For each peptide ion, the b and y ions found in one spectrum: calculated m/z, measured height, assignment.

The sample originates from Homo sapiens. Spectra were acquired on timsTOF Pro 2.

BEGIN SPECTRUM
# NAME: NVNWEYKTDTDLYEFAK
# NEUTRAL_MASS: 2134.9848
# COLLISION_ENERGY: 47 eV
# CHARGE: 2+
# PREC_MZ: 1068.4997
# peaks
365.218;63 [y3+]
494.261;100 [y4+]
514.241;46 [b4+]
643.283;37 [b5+]
657.324;19 [y5+]
806.347;63 [b6+]
934.442;20 [b7+]
1202.558;46 [y10+]
1366.591;93 [b11+]
1493.716;39 [y12+]
END SPECTRUM

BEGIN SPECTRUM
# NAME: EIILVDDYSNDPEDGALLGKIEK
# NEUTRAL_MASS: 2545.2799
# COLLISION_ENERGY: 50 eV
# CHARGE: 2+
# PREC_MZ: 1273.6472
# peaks
356.218;47 [b3+]
469.302;94 [b4+]
568.370;71 [b5+]
683.397;18 [b6+]
800.524;100 [y7+]
928.583;32 [y9+]
1269.705;44 [y12+]
1277.590;44 [b11+]
1585.807;30 [y15+]
END SPECTRUM

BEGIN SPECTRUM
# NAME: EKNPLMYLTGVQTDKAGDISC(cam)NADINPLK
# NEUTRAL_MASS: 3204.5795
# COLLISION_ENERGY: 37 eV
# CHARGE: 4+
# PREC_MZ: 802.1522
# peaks
357.250;19 [y3+]
372.188;8 [b3+]
438.718;62 [b7++]
471.293;51 [y4+]
522.761;24 [y9++]
574.294;38 [b10++]
582.325;18 [b5+]
584.377;36 [y5+]
622.819;29 [y11++]
623.829;17 [b11++]
699.404;39 [y6+]
713.365;43 [b6+]
770.441;53 [y7+]
808.409;30 [y15++]
865.923;12 [y16++]
876.428;44 [b7+]
884.484;36 [y8+]
895.461;22 [b16++]
916.446;54 [y17++]
980.476;33 [y18++]
981.485;36 [b18++]
989.512;9 [b8+]
1030.010;100 [y19++]
1038.027;20 [b19++]
1044.514;22 [y9+]
1058.521;22 [y20++]
1090.560;16 [b9+]
1109.044;22 [y21++]
1131.546;57 [y10+]
1147.582;16 [b10+]
1246.650;8 [b11+]
1312.638;33 [y24++]
1416.679;17 [y13+]
1474.728;16 [y27++]
1590.783;19 [b14+]
END SPECTRUM

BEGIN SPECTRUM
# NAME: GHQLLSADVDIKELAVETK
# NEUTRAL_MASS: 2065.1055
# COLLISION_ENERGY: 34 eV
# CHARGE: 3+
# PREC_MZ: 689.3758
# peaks
248.160;52 [y2+]
323.146;39 [b3+]
436.230;10 [b4+]
476.271;10 [y4+]
515.811;63 [y9++]
518.757;21 [b10++]
549.314;47 [b5+]
622.858;43 [y11++]
660.393;12 [y6+]
789.435;100 [y7+]
917.530;11 [y8+]
1145.641;34 [y10+]
1244.710;24 [y11+]
END SPECTRUM